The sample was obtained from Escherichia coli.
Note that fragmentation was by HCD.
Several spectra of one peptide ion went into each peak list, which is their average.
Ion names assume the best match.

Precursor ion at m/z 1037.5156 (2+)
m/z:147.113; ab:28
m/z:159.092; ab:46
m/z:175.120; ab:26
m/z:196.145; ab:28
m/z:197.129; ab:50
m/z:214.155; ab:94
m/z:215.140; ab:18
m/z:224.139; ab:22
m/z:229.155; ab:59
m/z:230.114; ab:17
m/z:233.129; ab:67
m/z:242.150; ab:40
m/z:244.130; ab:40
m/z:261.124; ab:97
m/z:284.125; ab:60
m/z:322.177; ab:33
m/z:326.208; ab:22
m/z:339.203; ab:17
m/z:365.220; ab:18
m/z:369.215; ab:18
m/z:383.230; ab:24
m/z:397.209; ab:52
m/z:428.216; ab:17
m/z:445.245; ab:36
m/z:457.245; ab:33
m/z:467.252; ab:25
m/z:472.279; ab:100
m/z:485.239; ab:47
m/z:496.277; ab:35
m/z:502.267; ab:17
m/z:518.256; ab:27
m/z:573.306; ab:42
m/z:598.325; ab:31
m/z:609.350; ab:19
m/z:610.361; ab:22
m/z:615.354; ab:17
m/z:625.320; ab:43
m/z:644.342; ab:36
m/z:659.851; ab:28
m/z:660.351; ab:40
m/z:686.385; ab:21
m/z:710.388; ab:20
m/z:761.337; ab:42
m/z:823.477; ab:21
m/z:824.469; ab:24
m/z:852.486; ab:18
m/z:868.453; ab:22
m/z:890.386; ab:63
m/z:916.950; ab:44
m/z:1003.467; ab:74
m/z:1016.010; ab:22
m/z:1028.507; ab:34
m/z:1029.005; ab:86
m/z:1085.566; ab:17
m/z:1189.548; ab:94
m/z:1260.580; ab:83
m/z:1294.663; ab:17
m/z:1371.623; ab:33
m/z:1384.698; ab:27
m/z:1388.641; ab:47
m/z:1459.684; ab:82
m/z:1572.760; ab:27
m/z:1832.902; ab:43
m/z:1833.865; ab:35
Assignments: [(147.113, "y(1)"), (518.256, "y(4)"), (761.337, "y(6)"), (890.386, "y(7)"), (1003.467, "y(8)"), (1189.548, "y(9)"), (1260.580, "y(10)"), (1388.641, "y(11)"), (1459.684, "y(12)"), (1572.760, "y(13)"), (1832.902, "y(15)"), (916.950, "y(15)^2"), (242.150, "b(2)"), (339.203, "b(3)"), (502.267, "b(4)"), (615.354, "b(5)"), (686.385, "b(6)"), (1371.623, "y(11)-NH3"), (224.139, "b(2)-H2O"), (322.177, "b(3)-NH3"), (485.239, "b(4)-NH3"), (598.325, "b(5)-NH3"), (868.453, "b(8)-NH3"), (214.155, "a(2)"), (1028.507, "prec-H2O^2"), (1029.005, "prec-NH3^2"), (233.129, "internal PY-CO"), (261.124, "internal PY"), (445.245, "internal PYLA"), (573.306, "internal PYLAQ"), (644.342, "internal PYLAQA"), (159.092, "immonium W")]
Proposed sequence: QLPYLAQAWIENENQEK (prob. 99%)
Formula: C93H140N24O30
Intensity explained: 60%